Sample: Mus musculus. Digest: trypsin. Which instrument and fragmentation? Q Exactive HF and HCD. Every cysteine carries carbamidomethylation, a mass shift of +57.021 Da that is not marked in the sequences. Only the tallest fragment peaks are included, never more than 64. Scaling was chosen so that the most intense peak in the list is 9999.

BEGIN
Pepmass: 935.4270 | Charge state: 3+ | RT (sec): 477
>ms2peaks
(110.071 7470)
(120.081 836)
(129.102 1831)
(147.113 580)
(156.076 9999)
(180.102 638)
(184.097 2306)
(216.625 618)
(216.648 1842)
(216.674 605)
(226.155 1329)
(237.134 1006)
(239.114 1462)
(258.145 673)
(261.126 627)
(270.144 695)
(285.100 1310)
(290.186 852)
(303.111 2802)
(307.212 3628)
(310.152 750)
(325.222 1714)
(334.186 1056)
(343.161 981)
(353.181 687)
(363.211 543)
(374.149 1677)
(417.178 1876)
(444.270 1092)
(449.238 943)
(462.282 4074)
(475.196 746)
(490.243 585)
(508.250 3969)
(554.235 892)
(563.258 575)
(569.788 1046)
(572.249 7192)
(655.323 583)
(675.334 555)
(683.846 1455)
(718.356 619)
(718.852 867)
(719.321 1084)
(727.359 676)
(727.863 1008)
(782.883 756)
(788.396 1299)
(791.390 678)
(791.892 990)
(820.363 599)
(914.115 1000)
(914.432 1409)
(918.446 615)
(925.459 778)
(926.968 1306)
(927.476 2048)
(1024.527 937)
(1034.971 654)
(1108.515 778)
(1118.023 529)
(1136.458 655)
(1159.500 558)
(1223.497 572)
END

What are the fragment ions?
156.076 [y1] | 303.111 [y2] | 374.149 [y3] | 475.196 [y4] | 572.249 [y5] | 719.321 [y6] | 820.363 [y7] | 1136.458 [y10] | 1223.497 [y11] | 226.155 [b2] | 325.222 [b3] | 462.282 [b4] | 788.396 [b7] | 925.459 [b8] | 1024.527 [b9] | 569.788 [b10²⁺] | 683.846 [b11²⁺] | 727.359 [b12²⁺] | 791.390 [b13²⁺] | 239.114 [y2-CH4SO] | 285.100 [y2-H2O] | 310.152 [y3-CH4SO] | 508.250 [y5-CH4SO] | 554.235 [y5-H2O] | 1159.500 [y11-CH4SO] | 307.212 [b3-H2O] | 444.270 [b4-H2O] | 675.334 [b11-NH3²⁺] | 718.356 [b12-H2O²⁺] | 718.852 [b12-NH3²⁺] | 782.883 [b13-NH3²⁺] | 1034.971 [b18-NH3²⁺] | 1108.515 [b19-NH3²⁺] | 237.134 [int VH] | 270.144 [int PTA] | 334.186 [int PVH] | 343.161 [int NK(+100.02)] | 417.178 [int PTAM(+15.99)] | 563.258 [int PNDHV] | 110.071 [immonium H] | 120.081 [immonium F] | 727.863 [b12²⁺ iso1] | 791.892 [b13²⁺ iso1]

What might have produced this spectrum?
KPVHPNDHVNK(+100.02)SQSSNDTFPTAM(+15.99)H
Match probability: 90%

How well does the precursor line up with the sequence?
Calc. m/z 935.4279, error -1.0 ppm.

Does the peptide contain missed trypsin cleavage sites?
Zero.

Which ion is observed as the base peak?
It is y1 at m/z 156.076: the last residue (H), charge 1+.

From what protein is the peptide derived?
Fumarate hydratase, mitochondrial (Fh, P97807), residues 170 to 193.